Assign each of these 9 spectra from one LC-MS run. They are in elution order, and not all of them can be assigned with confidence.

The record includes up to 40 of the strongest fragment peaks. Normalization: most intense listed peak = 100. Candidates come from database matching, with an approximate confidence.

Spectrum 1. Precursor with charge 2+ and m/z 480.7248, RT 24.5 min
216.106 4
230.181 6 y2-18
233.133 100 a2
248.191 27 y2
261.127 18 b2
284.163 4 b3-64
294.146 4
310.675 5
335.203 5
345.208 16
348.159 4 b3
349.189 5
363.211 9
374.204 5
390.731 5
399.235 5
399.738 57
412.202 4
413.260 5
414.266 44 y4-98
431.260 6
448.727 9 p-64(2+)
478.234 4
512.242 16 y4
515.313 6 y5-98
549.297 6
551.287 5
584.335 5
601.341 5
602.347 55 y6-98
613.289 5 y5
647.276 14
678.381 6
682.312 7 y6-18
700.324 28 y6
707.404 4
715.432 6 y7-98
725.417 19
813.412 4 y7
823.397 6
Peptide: M(+15.99)ISTPS(+79.97)PK(+4.03)
P(correct): 99%
Alternative assignments: none found
Order not shown by the fragments: P5-S6, P7-K8

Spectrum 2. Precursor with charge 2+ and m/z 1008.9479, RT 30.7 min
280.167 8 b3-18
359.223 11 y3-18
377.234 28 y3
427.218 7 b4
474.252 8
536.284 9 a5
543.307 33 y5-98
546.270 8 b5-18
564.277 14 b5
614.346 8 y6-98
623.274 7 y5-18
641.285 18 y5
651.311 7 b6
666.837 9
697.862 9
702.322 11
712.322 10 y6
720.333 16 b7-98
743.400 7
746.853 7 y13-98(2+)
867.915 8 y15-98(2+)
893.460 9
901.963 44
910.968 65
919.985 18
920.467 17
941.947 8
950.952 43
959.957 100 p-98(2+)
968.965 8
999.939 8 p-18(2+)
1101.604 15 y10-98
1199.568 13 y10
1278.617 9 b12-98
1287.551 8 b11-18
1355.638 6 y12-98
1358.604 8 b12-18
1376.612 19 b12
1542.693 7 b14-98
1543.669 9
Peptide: SPLEHSS(+79.97)PEK(+4.03)EAPS(+79.97)PEK(+4.03)
P(correct): 98%
Alternative assignments: none found
Order not shown by the fragments: S1-E4, P8-E11, P13-S14, P15-K17

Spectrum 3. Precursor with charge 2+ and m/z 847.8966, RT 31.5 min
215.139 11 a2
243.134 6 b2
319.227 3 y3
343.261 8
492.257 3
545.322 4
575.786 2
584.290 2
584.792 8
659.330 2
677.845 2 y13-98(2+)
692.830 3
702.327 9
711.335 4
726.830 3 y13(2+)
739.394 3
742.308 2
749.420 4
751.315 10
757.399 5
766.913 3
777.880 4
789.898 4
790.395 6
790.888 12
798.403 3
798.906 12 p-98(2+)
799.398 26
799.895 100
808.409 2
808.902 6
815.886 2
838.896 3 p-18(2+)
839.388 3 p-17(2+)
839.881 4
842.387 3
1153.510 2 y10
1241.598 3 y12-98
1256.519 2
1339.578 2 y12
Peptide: EIIDASDK(+4.03)EGM(+15.99)S(+79.97)PAK(+4.03)
P(correct): 45%
Alternative assignments: EIIDAS(+79.97)DK(+4.03)EGM(+15.99)SPAK(+4.03) [10%]

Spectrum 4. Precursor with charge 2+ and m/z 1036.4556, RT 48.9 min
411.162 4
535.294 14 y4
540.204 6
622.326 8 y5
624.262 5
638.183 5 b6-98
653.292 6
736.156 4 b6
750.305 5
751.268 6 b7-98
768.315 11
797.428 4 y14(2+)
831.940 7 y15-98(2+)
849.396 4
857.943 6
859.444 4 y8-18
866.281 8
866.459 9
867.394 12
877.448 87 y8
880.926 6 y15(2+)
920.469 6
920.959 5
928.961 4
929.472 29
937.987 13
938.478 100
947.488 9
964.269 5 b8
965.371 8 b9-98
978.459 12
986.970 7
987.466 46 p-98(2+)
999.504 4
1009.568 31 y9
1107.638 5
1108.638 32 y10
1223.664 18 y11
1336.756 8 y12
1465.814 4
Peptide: SGS(+79.97)S(+79.97)QELDVK(+4.03)PSASPQER(+6.02)
P(correct): 55%
Alternative assignments: S(+79.97)GSS(+79.97)QELDVK(+4.03)PSASPQER(+6.02) [40%]

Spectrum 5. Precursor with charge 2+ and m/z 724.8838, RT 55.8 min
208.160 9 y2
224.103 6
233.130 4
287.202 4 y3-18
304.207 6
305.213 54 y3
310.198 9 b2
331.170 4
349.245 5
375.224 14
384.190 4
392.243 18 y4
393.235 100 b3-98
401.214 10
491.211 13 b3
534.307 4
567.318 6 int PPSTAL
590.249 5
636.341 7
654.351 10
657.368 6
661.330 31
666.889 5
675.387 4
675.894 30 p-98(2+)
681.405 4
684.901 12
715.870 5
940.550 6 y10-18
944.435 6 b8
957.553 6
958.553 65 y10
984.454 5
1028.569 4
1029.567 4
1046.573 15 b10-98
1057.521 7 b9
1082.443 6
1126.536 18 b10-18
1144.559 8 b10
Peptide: R(+6.02)FT(+79.97)PPSTALSPGK(+4.03)
P(correct): 99%
Alternative assignments: none found
Order not shown by the fragments: R1-F2, P4-A8, G12-K13

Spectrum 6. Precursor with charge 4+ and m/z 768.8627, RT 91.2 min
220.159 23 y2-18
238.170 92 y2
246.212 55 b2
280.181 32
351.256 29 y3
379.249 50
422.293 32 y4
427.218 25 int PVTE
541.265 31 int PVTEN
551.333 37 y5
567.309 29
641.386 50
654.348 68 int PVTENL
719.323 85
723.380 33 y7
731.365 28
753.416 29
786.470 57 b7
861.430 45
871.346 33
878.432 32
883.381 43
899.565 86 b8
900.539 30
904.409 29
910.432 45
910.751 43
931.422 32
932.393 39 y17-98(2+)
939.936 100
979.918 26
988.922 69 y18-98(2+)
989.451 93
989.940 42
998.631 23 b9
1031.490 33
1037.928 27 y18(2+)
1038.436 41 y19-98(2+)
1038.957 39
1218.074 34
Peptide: IK(+4.03)PVTENLVLSSHTGFC(+57.02)QS(+79.97)S(+79.97)GDEALSK(+4.03)
P(correct): 55%
Alternative assignments: IK(+4.03)PVTENLVLSS(+79.97)HTGFC(+57.02)QS(+79.97)SGDEALSK(+4.03) [5%]; IK(+4.03)PVTENLVLSS(+79.97)HTGFC(+57.02)QSS(+79.97)GDEALSK(+4.03) [5%]; IK(+4.03)PVTENLVLS(+79.97)SHTGFC(+57.02)QS(+79.97)SGDEALSK(+4.03) [5%]

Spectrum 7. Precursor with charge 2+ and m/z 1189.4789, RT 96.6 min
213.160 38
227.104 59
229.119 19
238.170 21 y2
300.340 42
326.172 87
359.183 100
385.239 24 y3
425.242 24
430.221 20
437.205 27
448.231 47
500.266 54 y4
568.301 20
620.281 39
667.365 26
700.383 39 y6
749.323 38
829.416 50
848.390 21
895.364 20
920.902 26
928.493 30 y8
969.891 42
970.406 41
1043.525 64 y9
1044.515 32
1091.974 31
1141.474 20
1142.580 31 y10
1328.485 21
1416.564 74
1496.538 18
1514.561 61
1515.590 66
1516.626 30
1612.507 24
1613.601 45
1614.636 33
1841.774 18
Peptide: GQES(+79.97)S(+79.97)SDQEQVDVESIDFSK(+4.03)
P(correct): 40%
Alternative assignments: GQES(+79.97)SS(+79.97)DQEQVDVESIDFSK(+4.03) [25%]; GQESS(+79.97)S(+79.97)DQEQVDVESIDFSK(+4.03) [25%]

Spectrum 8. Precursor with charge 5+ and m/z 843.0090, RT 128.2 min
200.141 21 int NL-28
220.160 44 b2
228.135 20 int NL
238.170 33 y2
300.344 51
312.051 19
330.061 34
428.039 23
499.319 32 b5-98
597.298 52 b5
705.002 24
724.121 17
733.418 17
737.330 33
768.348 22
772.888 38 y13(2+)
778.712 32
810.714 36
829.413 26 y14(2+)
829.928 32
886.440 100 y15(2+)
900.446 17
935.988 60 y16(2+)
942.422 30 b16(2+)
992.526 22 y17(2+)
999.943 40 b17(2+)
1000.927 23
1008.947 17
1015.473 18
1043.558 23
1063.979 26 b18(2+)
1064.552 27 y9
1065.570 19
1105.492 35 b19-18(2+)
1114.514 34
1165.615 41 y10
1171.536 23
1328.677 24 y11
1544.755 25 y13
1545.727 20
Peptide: SK(+4.03)S(+79.97)PLPPEEEAK(+4.03)DEEEDQTLVNLDTYTSDLHFQVSK(+4.03)
P(correct): 75%
Alternative assignments: S(+79.97)K(+4.03)SPLPPEEEAK(+4.03)DEEEDQTLVNLDTYTSDLHFQVSK(+4.03) [15%]

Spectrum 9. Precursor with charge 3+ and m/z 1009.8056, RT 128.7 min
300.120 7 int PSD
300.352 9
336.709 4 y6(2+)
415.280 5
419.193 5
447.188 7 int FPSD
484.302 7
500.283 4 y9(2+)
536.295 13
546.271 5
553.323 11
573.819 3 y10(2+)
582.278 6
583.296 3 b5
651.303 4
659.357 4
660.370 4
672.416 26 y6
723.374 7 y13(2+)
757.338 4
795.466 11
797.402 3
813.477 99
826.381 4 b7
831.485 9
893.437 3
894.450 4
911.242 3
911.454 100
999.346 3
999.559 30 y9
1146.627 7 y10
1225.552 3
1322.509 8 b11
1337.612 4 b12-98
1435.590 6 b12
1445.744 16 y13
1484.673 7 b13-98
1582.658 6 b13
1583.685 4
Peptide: K(+4.03)TSFDQDS(+79.97)DVDIFPSDFPTEPPSLPR(+6.02)
P(correct): 85%
Alternative assignments: none found
Order not shown by the fragments: K1-D5, Q6-D7, S8-D11, P14-D16, P18-E20, P21-R26

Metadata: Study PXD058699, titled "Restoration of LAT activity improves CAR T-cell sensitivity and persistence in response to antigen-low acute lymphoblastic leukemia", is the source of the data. The material is from Homo sapiens. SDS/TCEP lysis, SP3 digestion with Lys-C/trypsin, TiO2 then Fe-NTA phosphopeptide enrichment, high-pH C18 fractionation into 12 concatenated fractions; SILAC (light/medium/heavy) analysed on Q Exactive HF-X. Peptides were generated by digestion with trypsin. Precursors were fragmented using HCD; instrument: Q Exactive HF-X.